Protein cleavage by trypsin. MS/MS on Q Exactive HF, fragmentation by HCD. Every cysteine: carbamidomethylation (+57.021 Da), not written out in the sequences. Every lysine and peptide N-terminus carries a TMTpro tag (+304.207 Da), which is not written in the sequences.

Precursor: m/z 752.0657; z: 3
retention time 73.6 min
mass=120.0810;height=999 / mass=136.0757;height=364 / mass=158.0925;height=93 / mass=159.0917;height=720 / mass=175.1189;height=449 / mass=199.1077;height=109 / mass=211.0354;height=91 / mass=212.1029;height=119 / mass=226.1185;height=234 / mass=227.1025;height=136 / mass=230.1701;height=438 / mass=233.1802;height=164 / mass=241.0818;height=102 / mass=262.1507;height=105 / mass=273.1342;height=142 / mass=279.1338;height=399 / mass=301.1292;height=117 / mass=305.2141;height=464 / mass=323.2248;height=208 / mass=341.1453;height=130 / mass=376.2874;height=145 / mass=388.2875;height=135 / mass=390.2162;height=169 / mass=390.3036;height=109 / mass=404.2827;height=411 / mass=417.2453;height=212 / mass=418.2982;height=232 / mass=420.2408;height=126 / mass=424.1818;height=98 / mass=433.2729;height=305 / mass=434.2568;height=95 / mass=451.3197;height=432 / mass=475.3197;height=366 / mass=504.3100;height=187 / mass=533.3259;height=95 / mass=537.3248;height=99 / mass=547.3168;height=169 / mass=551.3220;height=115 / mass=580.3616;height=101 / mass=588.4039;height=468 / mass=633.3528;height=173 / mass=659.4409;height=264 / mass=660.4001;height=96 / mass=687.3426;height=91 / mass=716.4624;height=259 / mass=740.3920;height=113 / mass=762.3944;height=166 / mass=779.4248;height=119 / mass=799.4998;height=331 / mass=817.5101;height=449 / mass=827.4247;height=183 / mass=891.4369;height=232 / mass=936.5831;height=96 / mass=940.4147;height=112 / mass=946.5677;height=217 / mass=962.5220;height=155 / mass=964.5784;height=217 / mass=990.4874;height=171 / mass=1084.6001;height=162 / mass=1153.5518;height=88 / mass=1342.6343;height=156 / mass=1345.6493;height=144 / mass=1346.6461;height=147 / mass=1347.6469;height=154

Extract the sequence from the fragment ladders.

Precursor at m/z 752.0657 and 3+, hence neutral mass 2253.175 Da.

y ions in order from the C-terminus, measured from water plus a proton (19.018):
y1 451.3197: +432.3019 = K(+304.21)
y2 580.3616: +129.0419 = E
y3 740.3920: +160.0304 = C(+57.02)
y4 827.4247: +87.0327 = S
y5 990.4874: +163.0627 = Y
y6 1153.5518: +163.0644 = Y
Remainder from the last y ion to MH+: 1100.63 = a gap (residues unknown)

Start at 1.007 (a proton) and follow the b series from the N-terminus:
b1 404.2827: +403.2754 = V with the terminal +304.21
b2 475.3197: +71.0370 = A
b3 588.4039: +113.0842 = L/I
b4 659.4409: +71.0370 = A
b5 716.4624: +57.0215 = G
b6 817.5101: +101.0477 = T
b7 964.5784: +147.0683 = F

Across the two ladders, b 964.5784 to the complement of y 1153.5518: 137.06 = H

Result: VALAGTFHYYSCEK, 2253.175 Da (calculated). Telling L from I takes more than these masses.

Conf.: 0.99
Explained peaks: 120.0810 is immonium F, 136.0757 is immonium Y, 273.1342 is int HY-CO, 301.1292 is int HY, 305.2141 is tag ion, 376.2874 is a1, 404.2827 is b1, 451.3197 is y1, 475.3197 is b2, 551.3220 is b8^2+, 580.3616 is y2, 588.4039 is b3, 659.4409 is b4, 716.4624 is b5, 740.3920 is y3, 799.4998 is b6-H2O, 817.5101 is b6, 827.4247 is y4, 936.5831 is a7, 946.5677 is b7-H2O, 964.5784 is b7, 990.4874 is y5, 1153.5518 is y6